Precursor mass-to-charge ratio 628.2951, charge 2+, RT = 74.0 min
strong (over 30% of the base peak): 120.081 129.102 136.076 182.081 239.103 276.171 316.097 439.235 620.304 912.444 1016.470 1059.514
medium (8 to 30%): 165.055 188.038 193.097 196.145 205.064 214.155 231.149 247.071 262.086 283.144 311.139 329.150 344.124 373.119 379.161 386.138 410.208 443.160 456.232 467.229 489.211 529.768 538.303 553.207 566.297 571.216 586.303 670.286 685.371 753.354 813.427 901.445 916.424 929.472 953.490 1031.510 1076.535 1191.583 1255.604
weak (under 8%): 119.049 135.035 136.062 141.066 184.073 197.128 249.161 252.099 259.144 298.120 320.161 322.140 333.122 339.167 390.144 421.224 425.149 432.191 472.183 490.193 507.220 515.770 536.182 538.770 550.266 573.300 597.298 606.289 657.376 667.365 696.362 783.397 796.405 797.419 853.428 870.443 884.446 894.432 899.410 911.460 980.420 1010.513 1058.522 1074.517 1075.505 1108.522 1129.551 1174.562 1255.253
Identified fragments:
mz,ion
120.08,F immonium
136.08,Y immonium
182.08,y1
239.10,y2
259.14,b2-NH3
262.09,int GM[Oxidation]G
276.17,b2
322.14,y3-CH4SO
333.12,int QGM[Oxidation]
379.16,y4-CH4SO
386.14,y3
390.14,int QGM[Oxidation]G
410.21,int YFV
421.22,b3-H2O
425.15,y4-H2O
432.19,int VQGM[Oxidation]
439.24,b3
443.16,y4
507.22,y5-CH4SO
538.30,int KYFV
571.22,y5
586.30,b4
606.29,y6-CH4SO
657.38,a5
667.37,b5-H2O
670.29,y6
685.37,b5
753.35,y7-CH4SO
796.41,b6-NH3
813.43,b6
853.43,b7-NH3
870.44,b7
916.42,y8-CH4SO
953.49,b8-CH4SO
980.42,y8
1010.51,b9-CH4SO
1074.52,b9
1108.52,y9
Candidate sequences:
#1 FKYFVQGM[Oxidation]GY - 99%
Mods: oxidation on M8
Elemental formula: C61H82N12O15S
Theoretical neutral mass: 1254.5743 Da
Share of listed intensity explained: 39%
Bond coverage: 9 of 9
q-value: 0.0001
Order not shown by the fragments: none

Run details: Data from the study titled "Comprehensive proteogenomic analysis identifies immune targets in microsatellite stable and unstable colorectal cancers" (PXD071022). The biological source of the sample is Homo sapiens. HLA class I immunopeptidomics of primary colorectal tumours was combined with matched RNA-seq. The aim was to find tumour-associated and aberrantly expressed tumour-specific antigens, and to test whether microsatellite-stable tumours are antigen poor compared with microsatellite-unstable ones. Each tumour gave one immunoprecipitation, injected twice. Conditions of this sample: material: primary tumor tissue (colon); clinical group: colorectal adenocarcinoma; extract: HLA class I peptides (W6/32 immunoprecipitation). Enzyme: none (no digestion step). Acquisition was done on Orbitrap Ascend.